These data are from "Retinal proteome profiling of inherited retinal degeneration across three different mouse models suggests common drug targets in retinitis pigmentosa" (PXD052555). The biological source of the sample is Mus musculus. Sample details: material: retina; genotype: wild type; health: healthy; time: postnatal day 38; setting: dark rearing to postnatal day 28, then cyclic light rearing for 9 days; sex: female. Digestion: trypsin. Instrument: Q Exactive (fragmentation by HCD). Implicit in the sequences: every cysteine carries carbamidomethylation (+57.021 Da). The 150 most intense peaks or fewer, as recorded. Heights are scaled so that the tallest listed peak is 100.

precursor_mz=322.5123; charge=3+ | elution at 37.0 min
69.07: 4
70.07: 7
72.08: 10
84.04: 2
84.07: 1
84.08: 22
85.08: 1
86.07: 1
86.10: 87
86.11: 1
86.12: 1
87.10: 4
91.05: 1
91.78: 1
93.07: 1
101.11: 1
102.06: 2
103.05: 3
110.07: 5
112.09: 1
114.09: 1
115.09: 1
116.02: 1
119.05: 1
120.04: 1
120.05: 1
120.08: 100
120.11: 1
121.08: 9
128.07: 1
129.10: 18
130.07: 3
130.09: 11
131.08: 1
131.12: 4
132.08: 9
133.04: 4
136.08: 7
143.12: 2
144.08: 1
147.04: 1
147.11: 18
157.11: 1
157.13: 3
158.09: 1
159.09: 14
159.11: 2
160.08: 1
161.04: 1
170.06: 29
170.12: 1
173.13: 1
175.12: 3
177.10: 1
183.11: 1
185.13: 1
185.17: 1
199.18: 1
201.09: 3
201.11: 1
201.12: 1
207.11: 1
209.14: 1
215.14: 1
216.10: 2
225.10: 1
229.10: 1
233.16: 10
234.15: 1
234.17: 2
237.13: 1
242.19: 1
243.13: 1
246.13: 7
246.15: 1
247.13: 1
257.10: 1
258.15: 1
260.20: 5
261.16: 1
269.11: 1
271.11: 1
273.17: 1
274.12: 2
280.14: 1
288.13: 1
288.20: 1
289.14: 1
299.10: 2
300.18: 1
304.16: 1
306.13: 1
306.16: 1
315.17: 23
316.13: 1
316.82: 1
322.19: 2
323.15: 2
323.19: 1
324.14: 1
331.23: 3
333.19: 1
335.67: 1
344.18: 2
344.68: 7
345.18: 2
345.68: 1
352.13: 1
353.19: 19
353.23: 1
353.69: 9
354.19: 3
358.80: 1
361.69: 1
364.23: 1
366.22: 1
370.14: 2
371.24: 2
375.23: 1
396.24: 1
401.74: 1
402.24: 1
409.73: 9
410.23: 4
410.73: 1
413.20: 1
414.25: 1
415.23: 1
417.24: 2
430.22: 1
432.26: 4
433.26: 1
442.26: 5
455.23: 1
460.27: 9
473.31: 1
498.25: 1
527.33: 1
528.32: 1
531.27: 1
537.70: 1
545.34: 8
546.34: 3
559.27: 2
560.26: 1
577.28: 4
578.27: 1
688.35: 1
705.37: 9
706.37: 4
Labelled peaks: 84.04 -> imm(E-H2O), 84.08 -> imm(K-NH3), 85.08 -> imm(K-NH3) isotope, 86.10 -> imm(L/I), 87.10 -> imm(L/I) isotope, 101.11 -> imm(K), 102.06 -> imm(E), 112.09 -> imm(R-NH3), 120.08 -> imm(F), 121.08 -> imm(F) isotope, 129.10 -> y1-H2O, 130.09 -> y1-NH3, 133.04 -> imm(C(cam)), 147.11 -> y1, 233.16 -> a2, 234.17 -> a2 isotope, 246.13 -> int IC-CO, 247.13 -> int IC-CO isotope, 258.15 -> y2-H2O, 261.16 -> b2, 273.17 -> y4^2, 274.12 -> int IC, 344.18 -> y5-H2O^2, 344.68 -> y5-NH3^2, 345.18 -> y5-NH3^2 isotope, 345.68 -> y5-NH3^2 2nd isotope, 353.19 -> y5^2, 353.69 -> y5^2 isotope, 354.19 -> y5^2 2nd isotope, 409.73 -> y6^2, 410.23 -> y6^2 isotope, 410.73 -> y6^2 2nd isotope, 414.25 -> y3-H2O, 415.23 -> y3-NH3, 430.22 -> int CIR, 432.26 -> y3, 433.26 -> y3 isotope, 527.33 -> y4-H2O, 528.32 -> y4-NH3, 545.34 -> y4, 546.34 -> y4 isotope, 559.27 -> int CIRE, 688.35 -> y5-NH3, 705.37 -> y5, 706.37 -> y5 isotope
Ranked matches:
1. FICIREK, 99%
Elemental formula: C43H72N12O11S
Error: -1.4 ppm
Cleavages seen: 5 of 6
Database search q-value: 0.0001
Precursor neutral mass: 964.515 Da
Order not fixed by the main ion series: R5-E6